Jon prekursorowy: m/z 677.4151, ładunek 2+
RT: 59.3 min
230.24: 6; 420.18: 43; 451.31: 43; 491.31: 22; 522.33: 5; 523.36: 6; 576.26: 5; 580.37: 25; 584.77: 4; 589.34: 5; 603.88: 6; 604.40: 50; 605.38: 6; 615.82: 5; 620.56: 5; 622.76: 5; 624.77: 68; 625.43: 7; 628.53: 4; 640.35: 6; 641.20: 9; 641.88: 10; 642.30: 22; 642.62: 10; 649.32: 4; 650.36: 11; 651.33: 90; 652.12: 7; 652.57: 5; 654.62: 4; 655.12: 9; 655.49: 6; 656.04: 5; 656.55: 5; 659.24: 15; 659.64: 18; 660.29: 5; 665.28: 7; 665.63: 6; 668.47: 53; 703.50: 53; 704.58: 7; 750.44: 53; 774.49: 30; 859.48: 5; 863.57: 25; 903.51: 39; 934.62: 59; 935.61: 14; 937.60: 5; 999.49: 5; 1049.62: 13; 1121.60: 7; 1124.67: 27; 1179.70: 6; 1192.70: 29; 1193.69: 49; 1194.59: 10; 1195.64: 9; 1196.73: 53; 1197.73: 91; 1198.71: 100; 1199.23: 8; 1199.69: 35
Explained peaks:
ion	m/z
b(1)	420.18
y(1)	451.31
b(2)	491.31
y(2)	580.37
b(3)	604.40
b(3) 13C	605.38
y(3)	651.33
precursor-H2O++	668.47
b(4)	703.50
b(4) 13C	704.58
y(4)	750.44
b(5)	774.49
y(5)	863.57
b(6)	903.51
y(6)	934.62
y(6) 13C	935.61
Putative peptide: (+304.21)-DALVAEK(+304.21) (99%)
Chemical formula: C48[13C]14H106N10[15N]4O18; Explained intensity: 45%; Observed mass: 1352.816 Da

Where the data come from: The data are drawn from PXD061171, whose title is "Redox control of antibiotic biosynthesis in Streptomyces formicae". The sample comes from Streptomyces formicae. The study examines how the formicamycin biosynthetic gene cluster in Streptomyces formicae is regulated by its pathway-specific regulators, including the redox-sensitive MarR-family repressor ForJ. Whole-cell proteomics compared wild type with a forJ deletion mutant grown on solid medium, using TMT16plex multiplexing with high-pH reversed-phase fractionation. Sample details: material: whole-cell biomass; medium: SFM agar; time: 5 days growth. The digestion used trypsin. Instrument = Orbitrap Eclipse; fragmentation = CID. Low-resolution MS/MS; allow 0.5 m/z on fragment masses.